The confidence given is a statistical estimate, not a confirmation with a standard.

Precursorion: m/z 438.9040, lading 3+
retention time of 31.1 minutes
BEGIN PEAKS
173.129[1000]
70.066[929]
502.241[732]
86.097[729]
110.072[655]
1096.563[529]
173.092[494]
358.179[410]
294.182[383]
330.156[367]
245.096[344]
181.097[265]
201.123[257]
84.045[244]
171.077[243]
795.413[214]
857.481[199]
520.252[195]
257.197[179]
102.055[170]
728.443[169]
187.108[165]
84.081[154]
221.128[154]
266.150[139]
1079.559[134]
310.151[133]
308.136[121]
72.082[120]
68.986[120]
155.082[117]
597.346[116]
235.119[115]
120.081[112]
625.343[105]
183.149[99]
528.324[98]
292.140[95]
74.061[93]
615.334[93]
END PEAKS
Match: SLQEETVRKGPA, 90%
Modified residues: none; Calculated mass: 1313.6939 Da; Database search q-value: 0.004; From protein: Collagen alpha-2(I) chain (COL1A2, P08123); Position in protein: 24-35; Precursor neutral mass: 1313.690 Da; Residues the ladder does not order: S1-L2, Q3-E4, T6-V7, R8-G10, P11-A12
Annotation: 173.13: a2; 70.07: imm P; 86.10: imm L/I; 1096.56: y10-H2O; 201.12: b2; 84.05: imm E-H2O; 857.48: y8; 102.06: imm E; 728.44: y7; 187.11: y2; 84.08: imm K-NH3; 72.08: imm V; 528.32: y5; 74.06: imm T

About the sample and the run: Derived from Homo sapiens. Sample details: material: tooth enamel (archaeological remains). Was there a digestion step? No, the peptides were measured without protease treatment. Spectrometer: Q Exactive.